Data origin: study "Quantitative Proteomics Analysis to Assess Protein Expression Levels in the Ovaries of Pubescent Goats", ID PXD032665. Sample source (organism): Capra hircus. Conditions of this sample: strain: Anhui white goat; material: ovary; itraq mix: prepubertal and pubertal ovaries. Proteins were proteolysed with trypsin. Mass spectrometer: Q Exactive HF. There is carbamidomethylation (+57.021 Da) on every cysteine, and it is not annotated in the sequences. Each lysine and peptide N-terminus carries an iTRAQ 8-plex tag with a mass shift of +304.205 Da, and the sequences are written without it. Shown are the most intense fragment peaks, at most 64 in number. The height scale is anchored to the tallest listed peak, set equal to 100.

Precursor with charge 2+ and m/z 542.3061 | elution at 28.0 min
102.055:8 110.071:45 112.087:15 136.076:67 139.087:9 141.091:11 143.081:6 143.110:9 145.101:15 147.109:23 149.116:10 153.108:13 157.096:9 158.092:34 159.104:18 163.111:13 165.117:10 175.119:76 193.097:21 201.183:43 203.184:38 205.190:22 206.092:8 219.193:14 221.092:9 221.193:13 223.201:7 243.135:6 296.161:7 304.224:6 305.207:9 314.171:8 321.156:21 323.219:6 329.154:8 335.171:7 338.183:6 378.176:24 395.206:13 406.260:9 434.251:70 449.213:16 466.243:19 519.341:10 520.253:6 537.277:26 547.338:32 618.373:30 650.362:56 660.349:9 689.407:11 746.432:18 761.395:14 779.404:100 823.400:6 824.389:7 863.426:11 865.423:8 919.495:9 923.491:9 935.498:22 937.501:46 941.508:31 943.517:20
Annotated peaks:
  175.119 y1
  434.251 b1
  136.076 Y immonium
  650.362 y6
  158.092 y1-NH3
  547.338 b2
  618.373 b3
  537.277 y5
  378.176 y3-NH3
  321.156 y2-NH3
  193.097 int(GY-CO)
  466.243 y4
  746.432 b5
  449.213 y4-NH3
  112.087 R-NH3 immonium
  395.206 y3
  689.407 b4
  519.341 a2
  221.092 int(GY)
  406.260 a1
  102.055 E immonium
  520.253 y5-NH3
  338.183 y2
  143.081 int(AA)
Best candidate: ELAAGYR
Estimated confidence: very high
Other candidates: none found
Molecular formula: C41[13C]7H78N13[15N]O14; Calculated mass: 1082.6027 Da; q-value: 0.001